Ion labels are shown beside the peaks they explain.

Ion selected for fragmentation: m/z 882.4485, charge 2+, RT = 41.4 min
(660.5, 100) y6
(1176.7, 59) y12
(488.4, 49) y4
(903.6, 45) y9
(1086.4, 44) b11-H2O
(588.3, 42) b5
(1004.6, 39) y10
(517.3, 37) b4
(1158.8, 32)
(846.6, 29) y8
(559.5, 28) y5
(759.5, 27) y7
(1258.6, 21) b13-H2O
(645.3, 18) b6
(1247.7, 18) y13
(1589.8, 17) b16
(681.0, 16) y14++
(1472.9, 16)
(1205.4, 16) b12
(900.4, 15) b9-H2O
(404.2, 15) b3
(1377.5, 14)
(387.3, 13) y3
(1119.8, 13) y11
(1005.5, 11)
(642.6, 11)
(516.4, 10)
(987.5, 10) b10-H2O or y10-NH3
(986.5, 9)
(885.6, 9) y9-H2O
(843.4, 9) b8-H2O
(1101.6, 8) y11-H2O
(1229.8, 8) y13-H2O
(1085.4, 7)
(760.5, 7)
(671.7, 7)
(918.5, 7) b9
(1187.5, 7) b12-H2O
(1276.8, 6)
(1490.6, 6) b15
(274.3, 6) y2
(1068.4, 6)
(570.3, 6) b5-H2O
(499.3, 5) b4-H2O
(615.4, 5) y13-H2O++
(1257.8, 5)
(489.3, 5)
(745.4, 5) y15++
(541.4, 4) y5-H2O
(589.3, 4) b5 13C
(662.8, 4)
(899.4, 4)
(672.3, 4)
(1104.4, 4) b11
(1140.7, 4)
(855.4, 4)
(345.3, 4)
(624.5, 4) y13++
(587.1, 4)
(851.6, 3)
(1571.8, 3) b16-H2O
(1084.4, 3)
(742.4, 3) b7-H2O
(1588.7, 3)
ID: [Gln->pyro-Glu]-QYELAGDTGSVTATLVR (0.99)
PTMs: cyclisation to pyroglutamate on the N-terminus
Elemental formula: C76H122N20O28
Error: +4.9 ppm
Share of listed intensity explained: 81%
Bond coverage: 15 of 16
Stretches of unproven order: Q1-Y2

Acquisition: The study identifies the proteins forming slime-secreting nozzle structures in gliding myxobacteria and cyanobacteria. Nozzle-enriched fractions from cell envelopes of Myxococcus xanthus and several filamentous cyanobacteria were purified by density gradients and analysed by mass spectrometry to identify PilQ/GspD family secretins. The sample: organism: Microcoleus autumnalis (Phormidium autumnale); material: cell envelope. Proteins were cut into peptides with trypsin. Precursors were fragmented using CID; instrument: LTQ Orbitrap Elite. Fragment m/z values are accurate only to about 0.5.